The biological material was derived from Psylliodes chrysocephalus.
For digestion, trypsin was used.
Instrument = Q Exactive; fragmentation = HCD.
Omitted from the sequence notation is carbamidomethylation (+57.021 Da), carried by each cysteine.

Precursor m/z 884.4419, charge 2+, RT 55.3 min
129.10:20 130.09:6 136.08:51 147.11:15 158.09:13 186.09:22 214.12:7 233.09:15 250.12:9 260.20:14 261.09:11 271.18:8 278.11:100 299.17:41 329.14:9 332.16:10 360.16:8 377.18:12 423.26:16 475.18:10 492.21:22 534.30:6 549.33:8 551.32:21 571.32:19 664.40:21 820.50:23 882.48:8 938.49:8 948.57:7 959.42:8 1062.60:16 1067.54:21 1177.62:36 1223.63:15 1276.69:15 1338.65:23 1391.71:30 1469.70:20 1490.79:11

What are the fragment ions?
  147.11 y1
  260.20 y2
  423.26 y3
  551.32 y4
  664.40 y5
  820.50 y7
  948.57 y8
  1062.60 y9
  1177.62 y10
  1276.69 y11
  1391.71 y12
  1490.79 y13
  278.11 b2
  377.18 b3
  492.21 b4
  129.10 y1-H2O
  130.09 y1-NH3
  534.30 y4-NH3
  261.09 b2-NH3
  360.16 b3-NH3
  475.18 b4-NH3
  250.12 a2
  158.09 internal-QG-CO
  186.09 internal-QG
  214.12 internal-NV
  329.14 internal-NVD
  136.08 immonium Y

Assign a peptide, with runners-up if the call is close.
YNVDVDNQGVIQYLK (confidence 90%)

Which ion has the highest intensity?
Ion: b2. m/z: 278.11. Corresponds to the first 2 residues (YN), charge 1+.

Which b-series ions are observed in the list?
b2, b3 and b4.